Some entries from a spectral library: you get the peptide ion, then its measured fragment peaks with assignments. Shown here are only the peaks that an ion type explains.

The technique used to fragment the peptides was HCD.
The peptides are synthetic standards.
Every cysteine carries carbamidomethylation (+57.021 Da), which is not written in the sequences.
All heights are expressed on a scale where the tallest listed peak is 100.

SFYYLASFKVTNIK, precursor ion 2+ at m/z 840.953
129.102,6 y1-H2O
130.086,5 y1-NH3
136.076,23 imm. Y
147.113,20 y1
207.113,17 a2
235.108,30 b2
260.197,10 y2
299.139,6 int(YY-CO)
327.134,8 int(YY)
374.241,10 y3
380.161,3 b3-H2O
398.171,70 b3
440.217,4 int(YYL)
475.287,21 y4
504.297,5 y9^2
511.255,5 int(YYLA)
533.240,11 a4
543.224,8 b4-H2O
556.346,3 y5-H2O
560.841,14 y10^2
561.234,37 b4
574.356,17 y5
642.372,41 y11^2
646.323,11 a5
656.309,11 b5-H2O
674.318,17 b5
702.354,4 b12-H2O^2
702.450,18 y6
711.357,5 b12^2
717.362,6 a6
723.904,78 y12^2
727.345,10 b6-H2O
745.356,12 b6
767.903,5 b13^2
797.440,7 y13^2
814.370,3 b7-H2O
831.953,28 prec-H2O^2
849.519,26 y7
919.533,3 y8-NH3
936.552,64 y8
961.445,6 b8-H2O
989.578,3 y9-H2O
990.566,4 y9-NH3
1007.589,100 y9
1120.673,49 y10
1206.620,12 b10
1283.737,25 y11
1307.669,6 b11
1421.710,11 b12
1446.800,11 y12
1534.797,6 b13
1535.800,7 b13 13C
Confidence: high, 99%

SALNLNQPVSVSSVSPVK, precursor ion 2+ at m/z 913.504
129.102,7 y1-H2O
131.081,10 a2
147.113,18 y1
159.076,26 b2
169.133,13 int(PV-CO)
197.128,12 int(PV)
200.140,22 int(LN-CO)
228.134,65 int(LN)
243.109,14 int(NQ)
246.181,7 y2
254.149,9 b3-H2O
266.150,14 int(PVS-H2O)
272.160,29 b3
284.160,19 int(PVS)
299.171,11 int(ALN)
342.177,6 int(NLN)
343.233,47 y3
368.193,13 b4-H2O
369.177,11 b4-NH3
383.228,8 int(PVSV)
386.204,26 b4
412.256,7 y4-H2O
430.265,57 y4
482.261,9 b5-NH3
499.289,18 b5
529.337,9 y5
557.292,11 int(PVSVSS)
596.306,8 b6-NH3
616.368,17 y6
703.401,42 y7
724.360,7 b7-NH3
741.385,6 b7
802.464,15 y8
889.494,34 y9
988.566,9 y10
1067.607,9 y11-H2O
1085.618,100 y11
1195.663,6 y12-H2O
1196.650,14 y12-NH3
1213.673,11 y12
1327.727,14 y13
Confidence: high, 99%